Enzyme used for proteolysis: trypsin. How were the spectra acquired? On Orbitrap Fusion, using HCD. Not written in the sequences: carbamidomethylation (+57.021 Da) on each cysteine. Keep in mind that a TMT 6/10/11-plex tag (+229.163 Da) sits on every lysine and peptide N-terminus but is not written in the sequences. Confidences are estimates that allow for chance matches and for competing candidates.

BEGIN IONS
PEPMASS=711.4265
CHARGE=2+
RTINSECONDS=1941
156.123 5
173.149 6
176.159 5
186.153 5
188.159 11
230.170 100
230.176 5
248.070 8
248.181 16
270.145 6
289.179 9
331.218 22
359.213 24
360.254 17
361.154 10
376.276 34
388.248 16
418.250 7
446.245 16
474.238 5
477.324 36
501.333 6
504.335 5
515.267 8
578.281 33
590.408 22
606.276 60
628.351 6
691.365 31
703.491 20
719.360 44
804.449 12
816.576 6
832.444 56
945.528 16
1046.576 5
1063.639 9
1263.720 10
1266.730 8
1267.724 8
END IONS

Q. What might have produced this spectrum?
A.
#1 ESCILITK, probability 0.99

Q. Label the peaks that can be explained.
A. 230.170: intact tag; 248.070: int(SC); 331.218: a1; 359.213: b1; 361.154: int(SCI); 376.276: y1; 418.250: a2; 446.245: b2; 474.238: int(SCIL); 477.324: y2; 578.281: a3; 590.408: y3; 606.276: b3; 691.365: a4; 703.491: y4; 719.360: b4; 804.449: a5; 816.576: y5; 832.444: b5; 945.528: b6; 1046.576: b7; 1063.639: y7

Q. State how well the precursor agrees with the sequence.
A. Since the calculated m/z is 711.4255, the error works out to +1.3 ppm.

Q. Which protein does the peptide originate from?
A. HECT domain E3 ubiquitin protein ligase 4 (Hectd4, A0A8I5ZZM0), residues 933 to 940 (other genes whose proteins hold it: 1).

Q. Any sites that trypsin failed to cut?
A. The peptide contains none.

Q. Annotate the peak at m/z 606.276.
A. Assignment for m/z 606.276: b3, i.e. the first 3 residues (ESC), charge 1+.